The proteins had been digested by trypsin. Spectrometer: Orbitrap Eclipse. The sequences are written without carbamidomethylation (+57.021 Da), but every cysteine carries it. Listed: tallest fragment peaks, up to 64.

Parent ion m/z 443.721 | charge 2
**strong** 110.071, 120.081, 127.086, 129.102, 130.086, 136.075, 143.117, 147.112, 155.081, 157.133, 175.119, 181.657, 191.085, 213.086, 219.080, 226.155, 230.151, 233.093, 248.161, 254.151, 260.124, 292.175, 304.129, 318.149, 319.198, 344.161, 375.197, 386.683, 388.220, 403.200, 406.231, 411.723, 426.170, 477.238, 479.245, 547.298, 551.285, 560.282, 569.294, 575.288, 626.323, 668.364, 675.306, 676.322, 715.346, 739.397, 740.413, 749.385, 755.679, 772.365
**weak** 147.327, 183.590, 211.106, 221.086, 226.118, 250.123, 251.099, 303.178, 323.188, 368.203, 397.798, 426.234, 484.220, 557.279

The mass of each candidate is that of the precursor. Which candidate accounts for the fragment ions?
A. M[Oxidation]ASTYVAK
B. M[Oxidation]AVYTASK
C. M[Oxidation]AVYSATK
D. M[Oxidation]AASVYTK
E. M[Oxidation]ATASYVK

The peptide is M[Oxidation]AVYSATK (C). Compare the matched b and y ions: 4 for A, 7 for B, 9 for C, 5 for D and 4 for E.

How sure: very high, 99%
Labelled peaks:
y1+ +K	147.11
y2+ +T	248.16
y3+ +A	319.20
y4+ +S	406.23
y5+ +Y	569.29
y6+ +V	668.36
y7+ +A	739.40
b2+ +M[Oxidation]A	219.08
b3+ +V	318.15
y1-H2O+	129.10
y1-NH3+	130.09
y2-H2O+	230.15
y4-H2O+	388.22
y5-H2O+	551.29
b2-CH4SO+	155.08
b3-CH4SO+	254.15
a2+	191.09
precursor-CH4SO++	411.72
int(SAT)	260.12
Imm-Y	136.08